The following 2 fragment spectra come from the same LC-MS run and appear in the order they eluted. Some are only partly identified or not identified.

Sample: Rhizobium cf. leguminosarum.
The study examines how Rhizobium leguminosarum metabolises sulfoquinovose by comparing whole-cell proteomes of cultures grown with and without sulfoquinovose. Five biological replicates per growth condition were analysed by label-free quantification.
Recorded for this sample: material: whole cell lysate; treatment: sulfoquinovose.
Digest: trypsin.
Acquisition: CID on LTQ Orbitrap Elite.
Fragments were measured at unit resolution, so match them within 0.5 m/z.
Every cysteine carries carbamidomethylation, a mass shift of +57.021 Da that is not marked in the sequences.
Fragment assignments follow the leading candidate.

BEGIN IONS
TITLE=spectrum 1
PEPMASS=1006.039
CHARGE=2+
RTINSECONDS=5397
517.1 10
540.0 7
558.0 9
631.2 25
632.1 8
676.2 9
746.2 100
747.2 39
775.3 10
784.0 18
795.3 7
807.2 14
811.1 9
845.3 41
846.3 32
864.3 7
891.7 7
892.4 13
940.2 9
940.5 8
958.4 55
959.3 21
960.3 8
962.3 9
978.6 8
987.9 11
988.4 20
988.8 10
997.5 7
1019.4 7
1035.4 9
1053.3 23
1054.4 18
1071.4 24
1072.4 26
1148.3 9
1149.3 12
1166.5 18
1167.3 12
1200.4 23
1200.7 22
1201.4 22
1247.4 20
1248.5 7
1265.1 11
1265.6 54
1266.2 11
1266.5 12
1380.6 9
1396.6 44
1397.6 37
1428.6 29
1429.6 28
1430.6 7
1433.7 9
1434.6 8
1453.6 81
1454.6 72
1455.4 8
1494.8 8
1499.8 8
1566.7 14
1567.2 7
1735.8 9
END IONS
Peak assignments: 517.1 y5, 540.0 b5-18, 558.0 b5, 631.2 y6, 632.1 y6 13C, 746.2 y7, 747.2 y7 13C, 784.0 y15(2+), 811.1 b8, 845.3 y8, 892.4 y17(2+), 940.2 b9, 958.4 y9, 959.3 y9 13C, 1035.4 b10-18, 1053.3 b10, 1071.4 y10, 1166.5 b11, 1167.3 b11 13C, 1200.4 y11, 1247.4 b12-18, 1265.6 b12, 1380.6 b13, 1396.6 y13, 1397.6 y13 13C, 1453.6 y14, 1454.6 y14 13C, 1566.7 y15, 1735.8 b17
Likeliest peptide: VESEIGPVEILVN[+0.9840]NAGITR
Confidence: 75%
Runners-up: VESEIGPVEILVNN[+0.9840]AGITR (25%)
Positional isomers that this scan does not fully resolve.

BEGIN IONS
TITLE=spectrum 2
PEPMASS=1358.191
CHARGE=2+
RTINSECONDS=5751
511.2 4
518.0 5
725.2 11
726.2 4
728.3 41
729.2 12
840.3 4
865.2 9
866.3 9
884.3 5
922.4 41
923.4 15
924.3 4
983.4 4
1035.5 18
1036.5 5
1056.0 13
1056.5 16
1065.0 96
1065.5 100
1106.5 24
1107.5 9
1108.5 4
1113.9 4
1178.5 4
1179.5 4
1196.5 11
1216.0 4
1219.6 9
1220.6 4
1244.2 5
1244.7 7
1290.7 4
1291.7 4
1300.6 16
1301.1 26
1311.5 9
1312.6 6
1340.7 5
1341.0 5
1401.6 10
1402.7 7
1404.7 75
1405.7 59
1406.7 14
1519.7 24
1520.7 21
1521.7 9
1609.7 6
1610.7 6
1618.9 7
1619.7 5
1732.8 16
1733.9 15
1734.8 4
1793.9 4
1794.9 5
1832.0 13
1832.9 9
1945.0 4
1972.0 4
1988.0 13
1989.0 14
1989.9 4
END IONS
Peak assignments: 728.3 y8, 729.2 y8 13C, 865.2 y9, 866.3 b8-18, 884.3 b8, 922.4 y10, 923.4 y10 13C, 983.4 b9, 1035.5 y11, 1036.5 y11 13C, 1056.0 y23-18(2+), 1065.5 y23(2+), 1106.5 y12, 1107.5 y12 13C, 1178.5 b11-18, 1179.5 b11-17, 1196.5 b11, 1219.6 y13, 1220.6 y13 13C, 1244.2 y26(2+), 1290.7 y14, 1291.7 y14 13C, 1301.1 y27(2+), 1311.5 b12, 1312.6 b12 13C, 1340.7 a13, 1404.7 y16, 1405.7 y16 13C, 1519.7 y17, 1520.7 y17 13C, 1609.7 b16, 1610.7 b16 13C, 1618.9 y18, 1619.7 y18 13C, 1732.8 y19, 1733.9 y19 13C, 1793.9 b18, 1794.9 b18 13C, 1832.0 y20, 1832.9 y20 13C, 1945.0 y21, 1988.0 b20, 1989.0 b20 13C
Likeliest peptide: DLGWDPSIVNVN[+0.9840]GGAIAIGHPIGASGAR
Confidence: 98%
Runners-up: none
Calculated mass: 2714.3776 Da
Residues whose order the peaks leave open: G3-D5, P6-S7, P21-R28